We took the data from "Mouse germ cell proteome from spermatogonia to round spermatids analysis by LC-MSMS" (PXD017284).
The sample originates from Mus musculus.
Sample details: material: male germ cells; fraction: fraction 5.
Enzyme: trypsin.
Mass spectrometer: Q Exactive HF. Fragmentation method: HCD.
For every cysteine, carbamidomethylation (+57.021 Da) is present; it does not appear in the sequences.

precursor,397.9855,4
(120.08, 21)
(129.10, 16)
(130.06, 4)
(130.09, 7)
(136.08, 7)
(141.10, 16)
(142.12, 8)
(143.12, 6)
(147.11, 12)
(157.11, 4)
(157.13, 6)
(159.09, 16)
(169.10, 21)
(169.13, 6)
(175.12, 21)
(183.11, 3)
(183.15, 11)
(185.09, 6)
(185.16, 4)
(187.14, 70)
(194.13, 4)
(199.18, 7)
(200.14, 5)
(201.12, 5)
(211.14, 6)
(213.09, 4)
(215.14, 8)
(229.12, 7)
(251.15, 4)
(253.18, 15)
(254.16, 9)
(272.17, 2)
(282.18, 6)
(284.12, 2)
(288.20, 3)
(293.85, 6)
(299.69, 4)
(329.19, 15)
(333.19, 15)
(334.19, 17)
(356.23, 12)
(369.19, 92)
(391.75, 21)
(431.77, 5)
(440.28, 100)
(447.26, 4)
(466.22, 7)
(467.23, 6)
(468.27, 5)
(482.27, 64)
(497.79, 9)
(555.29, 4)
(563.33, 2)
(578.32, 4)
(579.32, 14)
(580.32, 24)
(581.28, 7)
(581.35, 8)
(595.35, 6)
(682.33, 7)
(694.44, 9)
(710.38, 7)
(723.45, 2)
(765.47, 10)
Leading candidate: RPDIIDPAILRPGR (45%) or RPDILDPALLRPGR (25%) or RPDLLDPALLRPGR (15%) or RPDLIDPALLRPGR (10%)
The sequence fits with Ile and with Leu.
Measured neutral mass: 1587.913 Da
Ion assignments for the first candidate: 141.10 int. PA-28; 157.11 y1-18; 169.10 int. PA; 175.12 y1; 185.09 int. PD-28; 201.12 int. DI-28; 213.09 int. PD; 229.12 int. DI; 254.16 b2; 282.18 int. PAI; 284.12 int. DPA; 293.85 y8^3; 299.69 y5^2; 329.19 y3; 356.23 y6^2; 369.19 b3; 391.75 y7^2; 431.77 y8-17^2; 440.28 y8^2; 468.27 y4-17; 482.27 b4; 497.79 y9^2; 581.35 y5-17; 595.35 b5; 694.44 y6-17; 710.38 b6; 765.47 y7-17